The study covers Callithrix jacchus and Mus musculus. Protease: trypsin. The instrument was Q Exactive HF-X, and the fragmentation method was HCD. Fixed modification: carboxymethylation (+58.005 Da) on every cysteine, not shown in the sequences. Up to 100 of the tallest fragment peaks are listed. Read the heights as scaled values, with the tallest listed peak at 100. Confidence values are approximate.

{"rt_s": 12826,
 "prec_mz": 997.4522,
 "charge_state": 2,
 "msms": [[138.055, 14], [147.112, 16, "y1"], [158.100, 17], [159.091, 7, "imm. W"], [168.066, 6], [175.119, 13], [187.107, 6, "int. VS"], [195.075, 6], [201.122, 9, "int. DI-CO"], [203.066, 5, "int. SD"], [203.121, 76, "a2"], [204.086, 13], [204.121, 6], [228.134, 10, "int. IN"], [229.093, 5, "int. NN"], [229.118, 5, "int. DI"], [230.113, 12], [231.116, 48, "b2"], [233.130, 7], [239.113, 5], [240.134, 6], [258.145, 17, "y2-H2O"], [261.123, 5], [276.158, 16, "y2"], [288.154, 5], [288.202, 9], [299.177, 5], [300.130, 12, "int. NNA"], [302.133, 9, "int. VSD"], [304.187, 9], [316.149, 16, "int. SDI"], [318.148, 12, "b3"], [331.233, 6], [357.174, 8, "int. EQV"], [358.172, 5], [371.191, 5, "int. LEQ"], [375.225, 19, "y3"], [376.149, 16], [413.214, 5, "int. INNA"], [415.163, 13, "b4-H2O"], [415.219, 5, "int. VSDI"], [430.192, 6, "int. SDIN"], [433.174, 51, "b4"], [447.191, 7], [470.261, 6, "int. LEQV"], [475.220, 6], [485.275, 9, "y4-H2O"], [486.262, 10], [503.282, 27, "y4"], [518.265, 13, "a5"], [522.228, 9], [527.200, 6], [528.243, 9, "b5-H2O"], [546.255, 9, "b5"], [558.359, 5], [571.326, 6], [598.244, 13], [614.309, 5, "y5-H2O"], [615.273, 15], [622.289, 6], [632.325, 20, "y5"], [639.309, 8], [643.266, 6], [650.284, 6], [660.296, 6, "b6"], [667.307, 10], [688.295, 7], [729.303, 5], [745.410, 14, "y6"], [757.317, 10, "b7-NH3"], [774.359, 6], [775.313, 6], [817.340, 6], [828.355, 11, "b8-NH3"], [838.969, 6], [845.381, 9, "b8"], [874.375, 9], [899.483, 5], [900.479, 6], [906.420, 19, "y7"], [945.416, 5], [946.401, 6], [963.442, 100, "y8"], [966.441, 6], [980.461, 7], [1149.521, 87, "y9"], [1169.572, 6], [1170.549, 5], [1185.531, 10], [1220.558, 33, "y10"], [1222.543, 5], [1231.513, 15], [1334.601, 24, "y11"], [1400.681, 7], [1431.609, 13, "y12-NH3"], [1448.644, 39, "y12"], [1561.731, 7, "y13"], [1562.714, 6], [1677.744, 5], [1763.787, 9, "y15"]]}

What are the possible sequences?
MVSDINNAWGCLEQVEK
Confidence: 0.99

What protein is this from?
Actinin alpha 1 (ACTN1, A0A8I3WBM7, Callithrix jacchus), residues 360 to 376.

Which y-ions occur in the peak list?
y1, y2, y3, y4, y5, y6, y7, y8, y9, y10, y11, y12, y13 and y15.

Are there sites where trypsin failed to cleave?
Zero.

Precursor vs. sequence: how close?
That is an error of -1.1 ppm, since the calculated m/z is 997.4533.